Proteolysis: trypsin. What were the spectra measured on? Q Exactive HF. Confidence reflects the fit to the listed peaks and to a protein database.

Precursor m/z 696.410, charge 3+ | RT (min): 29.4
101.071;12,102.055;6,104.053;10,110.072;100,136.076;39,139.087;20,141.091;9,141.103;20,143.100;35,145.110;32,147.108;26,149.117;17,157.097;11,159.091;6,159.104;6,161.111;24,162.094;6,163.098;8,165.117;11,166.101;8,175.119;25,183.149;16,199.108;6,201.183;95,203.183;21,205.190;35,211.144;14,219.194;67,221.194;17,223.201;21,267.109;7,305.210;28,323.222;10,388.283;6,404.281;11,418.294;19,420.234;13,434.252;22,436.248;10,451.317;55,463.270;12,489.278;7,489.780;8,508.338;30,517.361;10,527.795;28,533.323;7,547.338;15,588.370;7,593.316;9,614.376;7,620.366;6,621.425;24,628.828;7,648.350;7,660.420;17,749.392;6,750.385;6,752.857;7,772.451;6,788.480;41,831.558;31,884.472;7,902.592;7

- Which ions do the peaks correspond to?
  y(1) +K(+304.21) = 451.317; y(2) +G = 508.338; y(3) +L = 621.425; y(5) +PL = 831.558; y(6) +A = 902.592; b(1) +(+304.21)-E = 434.252; b(2) +L = 547.338; b(3) +L = 660.420; b(4) +Q = 788.480; b(5)++ +H = 463.270; b(6)++ +E = 527.795; b(7)++ +M = 593.316; b(8)++ +A = 628.828; immonium Q = 101.071; immonium E = 102.055; immonium M = 104.053; immonium H = 110.072; cleaved tag = 305.210

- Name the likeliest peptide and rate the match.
  - (+304.21)-ELLQHEMAPLLGK(+304.21) [very strong]

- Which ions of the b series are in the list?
  b1, b2, b3, b4, b5, b6, b7 and b8.

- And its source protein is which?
  Protein S100 (A0A3Q1EJM3), residues 35 to 47.

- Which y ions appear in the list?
  y1, y2, y3, y5 and y6.